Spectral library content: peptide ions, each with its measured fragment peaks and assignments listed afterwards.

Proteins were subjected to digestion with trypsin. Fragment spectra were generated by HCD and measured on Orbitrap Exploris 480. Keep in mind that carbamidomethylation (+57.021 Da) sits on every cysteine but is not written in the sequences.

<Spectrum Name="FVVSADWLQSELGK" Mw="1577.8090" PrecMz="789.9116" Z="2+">
<mz_array>120.081 129.102 147.113 159.092 159.112 169.097 171.149 187.108 204.134 219.149 240.134 247.144 268.166 274.102 317.218 346.213 373.173 387.199 415.233 433.245 446.262 533.292 553.309 573.268 619.302 644.327 661.351 774.435 801.421 805.388 850.434 949.497 960.513 1075.541 1146.578 1215.590 1216.642 1233.611 1314.674 1332.679</mz_array>
<intensity_array>46.3 3.2 3.4 3.0 3.4 3.4 2.9 10.5 15.4 98.8 5.0 100.0 2.6 3.1 7.3 15.3 6.4 6.3 2.9 4.2 5.1 18.1 3.4 3.4 3.4 5.3 20.4 22.3 2.8 3.0 4.5 4.5 20.3 32.0 25.0 3.8 4.7 61.8 2.8 49.0</intensity_array>
<annotation>"imm. F" "y_1-H2O" "y_1" "imm. W" "" "" "" "y_2-NH3" "y_2" "a_2" "" "b_2" "" "internal SAD" "y_3" "b_3" "internal VSAD" "" "b_4-H2O" "b_4" "y_4" "y_5" "" "" "b_6" "y_6-NH3" "y_6" "y_7" "" "b_7" "" "" "y_8" "y_9" "y_10" "y_11-H2O" "" "y_11" "y_12-H2O" "y_12"</annotation>
</Spectrum>
Match probability: 0.99

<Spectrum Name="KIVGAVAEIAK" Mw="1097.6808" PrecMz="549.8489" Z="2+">
<mz_array>101.071 101.107 102.055 110.071 120.081 129.102 130.086 136.076 147.113 157.134 175.119 183.149 197.165 201.102 215.139 216.098 218.150 242.186 252.172 298.097 307.142 312.128 331.232 341.256 428.213 531.322 540.740 541.334 630.382 640.381 692.324 701.338 702.313 758.440 768.406 800.393 855.415 857.508 881.557 970.595</mz_array>
<intensity_array>6.3 6.2 5.1 11.4 3.8 100.0 6.1 5.2 13.1 4.0 11.2 7.5 9.0 4.5 3.6 4.1 9.5 8.5 3.5 10.5 3.9 4.4 5.4 5.2 3.6 5.9 4.1 5.4 4.5 3.5 3.6 7.7 4.3 29.9 20.4 8.8 3.8 64.4 3.8 20.5</intensity_array>
<annotation>"" "a_1" "imm. E" "" "" "y_1-H2O" "y_1-NH3" "" "y_1" "" "" "" "" "" "" "" "y_2" "b_2" "" "" "" "" "y_3" "b_3" "" "" "" "precursor-NH3++" "y_6" "" "" "" "" "y_8" "" "" "" "y_9" "" "y_10"</annotation>
</Spectrum>
Match probability: 0.99